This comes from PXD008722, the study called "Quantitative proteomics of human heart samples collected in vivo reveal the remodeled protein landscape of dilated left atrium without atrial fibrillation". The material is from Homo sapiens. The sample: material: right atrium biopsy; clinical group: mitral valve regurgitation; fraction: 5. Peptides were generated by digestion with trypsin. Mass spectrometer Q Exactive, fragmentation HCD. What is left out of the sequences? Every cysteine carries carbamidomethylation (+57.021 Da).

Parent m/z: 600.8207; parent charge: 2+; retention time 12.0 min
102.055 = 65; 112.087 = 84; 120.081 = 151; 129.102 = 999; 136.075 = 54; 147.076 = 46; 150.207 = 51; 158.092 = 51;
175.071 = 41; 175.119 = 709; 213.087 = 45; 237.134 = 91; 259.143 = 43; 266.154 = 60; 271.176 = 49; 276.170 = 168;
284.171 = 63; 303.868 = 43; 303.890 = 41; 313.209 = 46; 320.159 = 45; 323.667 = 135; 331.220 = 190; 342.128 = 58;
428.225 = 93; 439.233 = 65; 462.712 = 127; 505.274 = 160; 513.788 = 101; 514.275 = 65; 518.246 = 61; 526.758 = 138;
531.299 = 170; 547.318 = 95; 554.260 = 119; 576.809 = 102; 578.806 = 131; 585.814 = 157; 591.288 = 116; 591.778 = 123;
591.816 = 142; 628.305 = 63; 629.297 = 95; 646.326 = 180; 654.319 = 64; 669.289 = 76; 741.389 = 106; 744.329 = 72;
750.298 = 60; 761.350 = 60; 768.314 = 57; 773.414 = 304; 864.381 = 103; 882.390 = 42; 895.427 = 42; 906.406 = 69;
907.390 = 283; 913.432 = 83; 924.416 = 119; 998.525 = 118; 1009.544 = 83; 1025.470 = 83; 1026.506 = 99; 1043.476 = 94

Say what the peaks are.
immonium E 102.055, immonium R-NH3 112.087, a2 147.076, y1-NH3 158.092, b2 175.071, y1 175.119, y2-NH3 271.176, b4 428.225, y9-NH3++ 505.274, y9++ 513.788, y5 547.318, p-H2O++ 591.816, b6 654.319, y7 773.414, b9-H2O 895.427, b9 913.432, y9-NH3 1009.544

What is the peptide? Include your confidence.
{"SSPRPEGTTLR": 0.99}
Further peaks fit a co-eluting peptide: FKYDDAERR (2+, m/z 600.29): b2 276.170, y2 331.220, b3 439.233, y4 531.299, b4 554.260, y5 646.326, b5 669.289, y6 761.350, y7 924.416, b8 1025.470